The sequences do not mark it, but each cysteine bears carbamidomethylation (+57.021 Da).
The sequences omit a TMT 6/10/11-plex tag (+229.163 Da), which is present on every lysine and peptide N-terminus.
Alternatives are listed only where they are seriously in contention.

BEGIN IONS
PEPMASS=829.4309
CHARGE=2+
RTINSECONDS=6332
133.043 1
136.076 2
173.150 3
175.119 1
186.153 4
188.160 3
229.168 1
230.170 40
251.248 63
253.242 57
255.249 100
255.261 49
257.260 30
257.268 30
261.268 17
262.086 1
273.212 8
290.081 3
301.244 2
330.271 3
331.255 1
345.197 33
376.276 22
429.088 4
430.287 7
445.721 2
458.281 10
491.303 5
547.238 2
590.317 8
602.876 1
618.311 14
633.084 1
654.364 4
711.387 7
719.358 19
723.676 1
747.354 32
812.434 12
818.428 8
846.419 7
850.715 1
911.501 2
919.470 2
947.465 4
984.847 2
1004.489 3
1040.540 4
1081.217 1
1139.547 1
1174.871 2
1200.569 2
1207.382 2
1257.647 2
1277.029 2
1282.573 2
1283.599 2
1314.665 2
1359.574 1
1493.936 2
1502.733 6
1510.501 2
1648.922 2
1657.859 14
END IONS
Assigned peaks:
y(1) +K 376.276
y(2) +D 491.303
y(3) +Y 654.364
y(4) +G 711.387
y(5) +T 812.434
y(6) +V 911.501
y(7) +E 1040.540
y(8) +C 1200.569
b(1) +D 345.197
b(2) +L 458.281
b(3) +C 618.311
b(4) +E 747.354
b(5) +V 846.419
b(6) +T 947.465
b(7) +G 1004.489
b(9) +YD 1282.573
a(2) 430.287
a(3) 590.317
a(4) 719.358
a(5) 818.428
a(6) 919.470
immonium C(cam) 133.043
immonium Y 136.076
cleaved tag 230.170
Peptide: DLCEVTGYDK, 0.99
Modified residues: only the fixed ones
Calculated monoisotopic mass: 1656.8435 Da
Precursor error: +2.3 ppm
Matched intensity: 37%
Backbone bonds with an ion: 9 of 9
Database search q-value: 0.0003
Stretches of unproven order: none

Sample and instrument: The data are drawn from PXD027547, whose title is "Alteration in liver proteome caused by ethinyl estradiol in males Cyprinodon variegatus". Sample origin: Cyprinodon variegatus. Sample conditions: run type: fraction series; material: liver; sex: male; TMT mix: 5 ethinyl estradiol 100 ng/L pools and 5 solvent control (DMSO) pools; time: 7 days exposure. Proteins were cut into peptides with trypsin. Spectra were acquired on LTQ Orbitrap Elite.